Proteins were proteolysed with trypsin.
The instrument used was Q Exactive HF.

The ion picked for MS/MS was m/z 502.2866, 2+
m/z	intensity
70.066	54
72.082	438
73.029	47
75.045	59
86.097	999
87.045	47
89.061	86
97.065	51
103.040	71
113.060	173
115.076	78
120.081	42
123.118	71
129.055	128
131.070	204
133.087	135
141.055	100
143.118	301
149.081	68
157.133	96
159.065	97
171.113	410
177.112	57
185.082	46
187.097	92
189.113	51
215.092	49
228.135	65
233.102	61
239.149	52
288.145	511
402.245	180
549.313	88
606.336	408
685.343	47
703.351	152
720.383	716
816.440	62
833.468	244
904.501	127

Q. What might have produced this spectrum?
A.
1. VAINGFGRIG [0.99]

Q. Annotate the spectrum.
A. 72.08 (imm V), 86.10 (imm L/I), 120.08 (imm F), 143.12 (a2), 171.11 (b2), 228.14 (internal IN), 402.25 (y4), 549.31 (y5), 606.34 (y6), 703.35 (y7-17), 720.38 (y7), 816.44 (y8-17), 833.47 (y8), 904.50 (y9)

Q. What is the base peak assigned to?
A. m/z 86.097 is imm L/I: the immonium ion of leucine or isoleucine.

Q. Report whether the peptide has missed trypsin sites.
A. It contains 1, located after R8.